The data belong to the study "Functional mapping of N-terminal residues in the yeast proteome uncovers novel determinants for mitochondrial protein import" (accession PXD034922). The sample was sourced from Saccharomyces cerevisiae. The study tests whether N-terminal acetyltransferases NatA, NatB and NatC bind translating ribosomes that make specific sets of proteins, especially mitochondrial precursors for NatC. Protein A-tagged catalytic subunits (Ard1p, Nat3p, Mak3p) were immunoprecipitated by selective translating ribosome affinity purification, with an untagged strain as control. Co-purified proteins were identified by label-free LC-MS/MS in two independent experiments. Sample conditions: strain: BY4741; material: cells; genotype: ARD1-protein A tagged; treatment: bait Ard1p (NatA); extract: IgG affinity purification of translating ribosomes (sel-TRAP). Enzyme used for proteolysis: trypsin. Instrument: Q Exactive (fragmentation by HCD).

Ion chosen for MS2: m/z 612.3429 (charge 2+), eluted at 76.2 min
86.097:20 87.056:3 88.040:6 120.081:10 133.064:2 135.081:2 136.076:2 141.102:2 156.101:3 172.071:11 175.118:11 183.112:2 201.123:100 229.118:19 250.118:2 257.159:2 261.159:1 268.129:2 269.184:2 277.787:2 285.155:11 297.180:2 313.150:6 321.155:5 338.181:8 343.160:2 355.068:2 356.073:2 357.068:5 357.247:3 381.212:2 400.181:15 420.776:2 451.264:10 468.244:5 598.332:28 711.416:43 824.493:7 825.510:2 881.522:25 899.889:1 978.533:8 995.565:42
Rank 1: DINGLLFLYR
Estimated confidence: 99%
Modifications: none; Molecular formula: C58H90N14O15; Matched intensity: 88%; Bonds covered: 8 of 9; From protein: N-terminal acetyltransferase A complex subunit NAT1 (NAT1, P12945); Residues: 809-818; Residues the ladder does not order: D1-I2
Fragment assignments:
mz,ion
175.118,y1
338.181,y2
451.264,y3
598.332,y4
711.416,y5
824.493,y6
881.522,y7
995.565,y8
229.118,b2
343.160,b3
400.181,b4
321.155,y2-NH3
978.533,y8-NH3
88.040,a1
201.123,a2
172.071,int(NG)
261.159,int(LF)
285.155,int(ING)
86.097,Imm-L/I
87.056,Imm-N
120.081,Imm-F
136.076,Imm-Y